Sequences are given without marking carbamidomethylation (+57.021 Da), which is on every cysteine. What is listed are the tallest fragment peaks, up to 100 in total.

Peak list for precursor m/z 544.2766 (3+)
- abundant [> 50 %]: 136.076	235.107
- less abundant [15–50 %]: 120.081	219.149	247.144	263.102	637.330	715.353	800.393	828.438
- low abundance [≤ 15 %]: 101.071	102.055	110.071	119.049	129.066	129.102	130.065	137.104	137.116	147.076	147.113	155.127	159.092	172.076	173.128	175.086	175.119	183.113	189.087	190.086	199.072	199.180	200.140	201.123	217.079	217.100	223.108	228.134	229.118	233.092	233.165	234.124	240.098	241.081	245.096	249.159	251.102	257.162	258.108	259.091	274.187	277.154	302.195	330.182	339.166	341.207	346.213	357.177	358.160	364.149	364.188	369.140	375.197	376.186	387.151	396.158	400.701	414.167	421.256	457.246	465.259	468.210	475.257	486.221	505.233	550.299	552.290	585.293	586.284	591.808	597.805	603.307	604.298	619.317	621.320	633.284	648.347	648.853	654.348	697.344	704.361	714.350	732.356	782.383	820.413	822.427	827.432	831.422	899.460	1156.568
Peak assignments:
imm. Q	101.071
imm. E	102.055
imm. F	120.081
imm. Y	136.076
y1	175.119
internal QV-CO	200.140
internal VE-CO	201.123
a2	219.149
internal YS-CO	223.108
internal QV	228.134
internal VE	229.118
internal YS-H2O	233.092
internal EQ-H2O	240.098
internal EE-H2O	241.081
b2	247.144
internal YS	251.102
y2-NH3	257.162
internal EQ	258.108
internal EE	259.091
y2	274.187
internal EQV-H2O	339.166
b3	346.213
internal EQV	357.177
internal VEE	358.160
internal SEF	364.149
internal EEQ-H2O	369.140
internal FVE	376.186
internal EEQ	387.151
y6++	400.701
y3	421.256
b4-H2O	457.246
b4	475.257
internal VEEQ	486.221
internal FVEE	505.233
y4	550.299
b5-H2O	586.284
b5	604.298
y5-H2O	619.317
y5	637.330
a6	704.361
b6-H2O	714.350
b6	732.356
y6-H2O	782.383
y6	800.393
b7	831.422
y7	899.460
y9	1156.568
Possible sequences:
1. VFVEEQVYSEFVR | almost certain, 99%
Chemical formula: C76H111N17O23 | Theoretical neutral mass: 1629.8039 Da | Precursor error: +2.5 ppm | Cleavages seen: 11 of 12 | Protein match: Retinaldehyde dehydrogenase 3 (ALDH1A3, P47895) | Location: 320-332 | Measured neutral mass: 1629.808 Da

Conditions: Origin (species): Homo sapiens. Sample conditions: material: prostate tissue (FFPE); method: Super-SILAC spike-in, Q Exactive; extract: whole cell protein extract, FASP, SAX fractionated. Digestion: trypsin. The spectra were recorded with HCD fragmentation.